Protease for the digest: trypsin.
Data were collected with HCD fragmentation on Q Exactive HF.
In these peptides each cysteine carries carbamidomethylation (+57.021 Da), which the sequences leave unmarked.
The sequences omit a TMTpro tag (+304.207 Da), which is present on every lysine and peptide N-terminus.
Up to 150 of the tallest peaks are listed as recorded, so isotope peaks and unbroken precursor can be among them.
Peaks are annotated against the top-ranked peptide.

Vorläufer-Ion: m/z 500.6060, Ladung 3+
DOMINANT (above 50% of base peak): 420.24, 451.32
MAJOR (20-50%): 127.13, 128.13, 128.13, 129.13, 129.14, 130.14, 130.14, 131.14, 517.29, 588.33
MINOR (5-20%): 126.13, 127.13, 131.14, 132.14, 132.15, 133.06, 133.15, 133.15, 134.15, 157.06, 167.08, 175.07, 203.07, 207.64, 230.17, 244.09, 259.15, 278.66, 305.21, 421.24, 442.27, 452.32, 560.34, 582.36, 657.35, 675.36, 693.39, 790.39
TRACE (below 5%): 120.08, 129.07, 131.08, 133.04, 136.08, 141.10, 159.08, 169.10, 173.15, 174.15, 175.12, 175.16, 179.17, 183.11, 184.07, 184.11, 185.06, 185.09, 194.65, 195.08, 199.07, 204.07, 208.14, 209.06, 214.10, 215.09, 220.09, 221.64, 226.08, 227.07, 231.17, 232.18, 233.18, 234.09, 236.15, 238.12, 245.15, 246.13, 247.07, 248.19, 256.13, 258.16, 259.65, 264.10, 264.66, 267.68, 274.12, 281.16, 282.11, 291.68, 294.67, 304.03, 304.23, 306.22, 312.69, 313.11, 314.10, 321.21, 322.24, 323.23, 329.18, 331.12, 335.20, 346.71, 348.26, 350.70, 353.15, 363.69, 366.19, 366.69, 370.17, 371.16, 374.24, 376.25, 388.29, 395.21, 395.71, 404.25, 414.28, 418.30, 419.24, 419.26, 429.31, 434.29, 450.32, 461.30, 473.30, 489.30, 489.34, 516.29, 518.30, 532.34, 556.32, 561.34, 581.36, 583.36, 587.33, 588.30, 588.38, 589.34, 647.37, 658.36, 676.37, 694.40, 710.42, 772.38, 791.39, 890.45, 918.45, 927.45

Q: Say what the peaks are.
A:
451.32 → y1
582.36 → y2
291.68 → y2 2+
710.42 → y3
420.24 → b1
517.29 → b2
588.33 → b3
675.36 → b4
790.39 → b5
918.45 → b6
434.29 → y1-NH3
693.39 → y3-NH3
657.35 → b4-H2O
772.38 → b5-H2O
489.30 → a2
560.34 → a3
647.37 → a4
890.45 → a6
131.08 → internal AS-CO
141.10 → internal PA-CO
159.08 → internal AS
169.10 → internal PA
175.07 → internal SD-CO
185.06 → internal SD-H2O
203.07 → internal SD
238.12 → internal PAS-H2O
244.09 → internal DQ
256.13 → internal PAS
313.11 → internal SDQ-H2O
331.12 → internal SDQ
371.16 → internal PASD
305.21 → whole tag
126.13 → reporter ion
127.13 → reporter ion
127.13 → reporter ion
128.13 → reporter ion
128.13 → reporter ion
129.13 → reporter ion
129.14 → reporter ion
130.14 → reporter ion
130.14 → reporter ion
131.14 → reporter ion
131.14 → reporter ion
132.14 → reporter ion
132.15 → reporter ion
133.15 → reporter ion
133.15 → reporter ion
134.15 → reporter ion
204.07 → internal SD iso1
306.22 → whole tag iso1
421.24 → b1 iso1
452.32 → y1 iso1
518.30 → b2 iso1
561.34 → a3 iso1
583.36 → y2 iso1
589.34 → b3 iso1
658.36 → b4-H2O iso1
676.37 → b4 iso1
694.40 → y3-NH3 iso1
791.39 → b5 iso1

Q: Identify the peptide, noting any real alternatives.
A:
1. DPASDQMK 99%

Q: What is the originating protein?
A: Catalase (Cat, P04762), residues 6 to 13 (other genes whose proteins hold it: 1).